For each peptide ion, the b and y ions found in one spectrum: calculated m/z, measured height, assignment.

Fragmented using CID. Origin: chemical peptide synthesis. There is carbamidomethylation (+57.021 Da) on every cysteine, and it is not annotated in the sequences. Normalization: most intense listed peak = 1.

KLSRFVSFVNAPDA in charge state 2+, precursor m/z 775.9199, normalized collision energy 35
	731.3961 / 1.00 (b13²⁺)
	731.4563 / 1.00 (b6)
	1249.7052 / 0.69 (b11)
	302.1347 / 0.38 (y3)
	625.3562 / 0.37 (b11²⁺)
	1064.6251 / 0.34 (b9)
	965.5567 / 0.16 (b8)
	1178.6681 / 0.15 (b10)
	611.8144 / 0.14 (y11²⁺)
	673.8826 / 0.10 (b12²⁺)
	589.8376 / 0.10 (b10²⁺)
	373.1718 / 0.09 (y4)
	586.2831 / 0.07 (y6)
	733.3515 / 0.06 (y7)
	820.3835 / 0.05 (y8)
	818.4883 / 0.04 (b7)
	532.8162 / 0.04 (b9²⁺)
	1309.6536 / 0.04 (y12)
	632.3879 / 0.04 (b5)
	485.3195 / 0.03 (b4)
	1422.7375 / 0.03 (y13)
	487.2147 / 0.03 (y5)
	1222.6215 / 0.02 (y11)
	655.3304 / 0.02 (y12²⁺)
	1066.5204 / 0.02 (y10)
	919.4520 / 0.01 (y9)
	483.2820 / 0.01 (b8²⁺)
	329.2183 / 0.01 (b3)
	242.1863 / 0.01 (b2)
	1346.7579 / 0.01 (b12)

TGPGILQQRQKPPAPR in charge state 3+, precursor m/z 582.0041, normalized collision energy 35
	659.8887 / 1.00 (y11²⁺)
	537.3143 / 0.67 (y5)
	793.4679 / 0.47 (y7)
	744.9415 / 0.40 (y13²⁺)
	604.3489 / 0.24 (b11²⁺)
	603.3467 / 0.23 (y10²⁺)
	716.4308 / 0.22 (y12²⁺)
	539.3174 / 0.13 (y9²⁺)
	539.3188 / 0.13 (b6)
	269.1608 / 0.10 (y5²⁺)
	440.2616 / 0.10 (y4)
	652.8753 / 0.10 (b12²⁺)
	540.3015 / 0.09 (b10²⁺)
	426.2347 / 0.08 (b5)
	821.9786 / 0.08 (y15²⁺)
	475.2881 / 0.06 (y8²⁺)
	476.2722 / 0.06 (b9²⁺)
	665.4093 / 0.04 (y6)
	1207.6906 / 0.04 (b11)
	736.9202 / 0.04 (b14²⁺)
	785.4467 / 0.03 (b15²⁺)
	313.1506 / 0.03 (b4)
	1079.5956 / 0.02 (b10)
	667.3774 / 0.02 (b7)
	951.5370 / 0.02 (b9)
	795.4359 / 0.02 (b8)
	272.1717 / 0.02 (y2)
	397.2376 / 0.01 (y7²⁺)
	701.4017 / 0.01 (b13²⁺)
	333.2083 / 0.01 (y6²⁺)
	256.1292 / 0.01 (b3)
	343.2088 / 0.01 (y3)
	172.1080 / 0.01 (y3²⁺)
	220.6344 / 0.01 (y4²⁺)
	175.1190 / 0.01 (y1)
	949.5690 / 0.01 (y8)
	1205.6862 / 0.01 (y10)
	1077.6276 / 0.01 (y9)
	1304.7433 / 0.01 (b12)

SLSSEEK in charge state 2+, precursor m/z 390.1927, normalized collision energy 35
	579.2620 / 1.00 (y5)
	201.1234 / 0.34 (b2)
	147.1128 / 0.09 (y1)
	375.1874 / 0.09 (b4)
	276.1554 / 0.06 (y2)
	492.2300 / 0.04 (y4)
	288.1554 / 0.03 (b3)
	504.2300 / 0.02 (b5)
	633.2726 / 0.01 (b6)
	290.1347 / 0.01 (y5²⁺)
	405.1980 / 0.01 (y3)
	692.3461 / 0.01 (y6)

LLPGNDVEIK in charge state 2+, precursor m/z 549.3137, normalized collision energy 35
	436.2296 / 1.00 (y8²⁺)
	871.4520 / 0.25 (y8)
	227.1754 / 0.05 (b2)
	260.1969 / 0.01 (y2)
	492.7717 / 0.01 (y9²⁺)
	774.3992 / 0.01 (y7)
	838.4305 / 0.01 (b8)
	488.3079 / 0.01 (y4)
	951.5146 / 0.01 (b9)
	717.3777 / 0.01 (y6)
	389.2395 / 0.01 (y3)
	709.3879 / 0.01 (b7)
	603.3348 / 0.01 (y5)
	324.2282 / 0.01 (b3)
	495.2926 / 0.01 (b5)
	381.2496 / 0.01 (b4)
	610.3195 / 0.01 (b6)
	984.5360 / 0.01 (y9)
	359.1925 / 0.01 (y6²⁺)
	302.1711 / 0.01 (y5²⁺)

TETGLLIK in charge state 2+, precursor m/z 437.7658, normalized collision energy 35
	644.4341 / 1.00 (y6)
	231.0975 / 0.35 (b2)
	543.3865 / 0.09 (y5)
	332.1452 / 0.03 (b3)
	728.4189 / 0.03 (b7)
	373.2809 / 0.02 (y3)
	773.4767 / 0.02 (y7)
	260.1969 / 0.02 (y2)
	147.1128 / 0.01 (y1)
	615.3348 / 0.01 (b6)
	486.3650 / 0.01 (y4)
	502.2508 / 0.01 (b5)
	387.2420 / 0.01 (y7²⁺)
	322.7207 / 0.01 (y6²⁺)
	389.1667 / 0.01 (b4)
	272.1969 / 0.01 (y5²⁺)

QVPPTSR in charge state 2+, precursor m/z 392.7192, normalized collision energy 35
	279.1557 / 1.00 (y5²⁺)
	557.3042 / 0.59 (y5)
	228.1343 / 0.23 (b2)
	363.1987 / 0.19 (y3)
	460.2514 / 0.13 (y4)
	262.1510 / 0.12 (y2)
	175.1190 / 0.05 (y1)
	325.1870 / 0.03 (b3)
	656.3726 / 0.02 (y6)
	523.2875 / 0.01 (b5)

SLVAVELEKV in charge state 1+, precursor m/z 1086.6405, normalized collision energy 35
	599.3399 / 1.00 (b6)
	841.4666 / 0.98 (b8)
	712.4240 / 0.70 (b7)
	617.3505 / 0.49 (y5)
	488.3079 / 0.39 (y4)
	787.4560 / 0.37 (y7)
	470.2973 / 0.35 (b5)
	716.4189 / 0.33 (y6)
	371.2289 / 0.29 (b4)
	969.5615 / 0.27 (b9)
	886.5244 / 0.23 (y8)
	375.2238 / 0.04 (y3)
	999.6085 / 0.01 (y9)

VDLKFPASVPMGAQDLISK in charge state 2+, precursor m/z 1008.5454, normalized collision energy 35
	901.4977 / 1.00 (y17²⁺)
	1413.7406 / 0.76 (y14)
	1059.5503 / 0.62 (y10)
	603.3501 / 0.27 (b5)
	957.5404 / 0.26 (b9)
	1560.8091 / 0.15 (y15)
	780.9081 / 0.07 (y15²⁺)
	1158.6188 / 0.07 (y11)
	1245.6508 / 0.06 (y12)
	844.9556 / 0.06 (y16²⁺)
	456.2816 / 0.05 (b4)
	1556.7777 / 0.04 (b15)
	858.4720 / 0.03 (b8)
	460.3130 / 0.03 (y4)
	831.4570 / 0.03 (y8)
	771.4399 / 0.03 (b7)
	575.3399 / 0.03 (y5)
	1316.6879 / 0.02 (y13)
	1782.9459 / 0.02 (b17)
	707.3740 / 0.02 (y14²⁺)
	1688.9041 / 0.02 (y16)
	1185.6337 / 0.02 (b11)
	703.3985 / 0.02 (y6)
	962.4976 / 0.01 (y9)
	328.1867 / 0.01 (b3)
	935.4926 / 0.01 (b18²⁺)
	700.4028 / 0.01 (b6)
	891.9766 / 0.01 (b17²⁺)
	1441.7509 / 0.01 (b14)
	347.2289 / 0.01 (y3)
	1313.6923 / 0.01 (b13)
	1669.8618 / 0.01 (b16)
	778.8925 / 0.01 (b15²⁺)
	1242.6552 / 0.01 (b12)
	774.4356 / 0.01 (y7)
	835.4346 / 0.01 (b16²⁺)
	721.3790 / 0.01 (b14²⁺)
	623.3290 / 0.01 (y12²⁺)
	1054.5931 / 0.01 (b10)
	657.3497 / 0.01 (b13²⁺)
	1869.9779 / 0.01 (b18)
	479.2738 / 0.01 (b9²⁺)
	530.2788 / 0.01 (y10²⁺)